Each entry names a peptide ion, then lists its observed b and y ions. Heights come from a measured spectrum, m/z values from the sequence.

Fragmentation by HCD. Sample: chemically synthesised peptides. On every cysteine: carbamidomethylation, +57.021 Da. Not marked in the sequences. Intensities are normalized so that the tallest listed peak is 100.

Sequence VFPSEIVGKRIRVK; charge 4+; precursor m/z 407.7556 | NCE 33
147.113 24 y1
246.181 2 y2
247.144 6 b2
428.796 8 y7(2+)
461.293 22 y12(3+)
478.330 16 y8(2+)
534.872 19 y9(2+)
599.393 29 y10(2+)
642.909 100 y11(2+)
691.436 8 y12(2+)

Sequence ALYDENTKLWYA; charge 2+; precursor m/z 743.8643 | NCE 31
185.128 54 b2
253.118 100 y2
348.192 7 b3
439.198 6 y3
463.219 10 b4
592.261 4 b5
617.809 6 b10(2+)
680.377 16 y5
699.340 3 b11(2+)
706.304 5 b6
781.424 11 y6
807.352 15 b7
895.467 7 y7
935.447 21 b8
1024.510 14 y8
1048.531 73 b9
1139.537 21 y9
1234.610 35 b10
1302.600 16 y10

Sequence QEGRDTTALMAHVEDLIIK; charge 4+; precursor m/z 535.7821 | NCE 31
147.113 100 y1
258.108 5 b2
260.197 86 y2
373.281 10 y3
415.255 4 y7(2+)
427.913 3 y11(3+)
430.199 4 b8(2+)
483.785 95 y8(2+)
486.365 34 y4
519.303 65 y9(2+)
584.823 88 y10(2+)
601.392 17 y5
628.340 33 y17(3+)
641.365 86 y11(2+)
665.339 4 b18(3+)
671.354 12 y18(3+)
676.884 89 y12(2+)
730.435 74 y6
788.353 4 b7
827.878 24 b15(2+)
829.503 81 y7
859.390 5 b8
884.420 10 b16(2+)
966.562 32 y8
1037.599 20 y9
1168.639 4 y10
1174.552 3 b11

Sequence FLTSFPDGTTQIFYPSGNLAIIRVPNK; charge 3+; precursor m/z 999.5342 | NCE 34
147.113 3 y1
261.156 51 y2
261.160 51 b2
358.208 20 y3
362.207 16 b3
449.239 5 b4
457.277 6 y4
512.337 1 y9(2+)
596.308 5 b5
613.378 12 y5
689.912 18 y13(2+)
726.462 15 y6
771.444 8 y14(2+)
839.546 14 y7
844.978 3 y15(2+)
901.520 2 y16(2+)
910.583 20 y8
1016.073 2 y18(2+)
1066.597 2 y19(2+)
1095.108 4 y20(2+)
1137.710 4 y10
1152.621 2 y21(2+)
1194.732 8 y11
1201.147 25 y22(2+)
1274.682 3 y23(2+)
1281.764 8 y12
1318.198 2 y24(2+)
1378.817 100 y13
1541.880 28 y14
1688.948 23 y15
1802.032 5 y16
1930.091 2 y17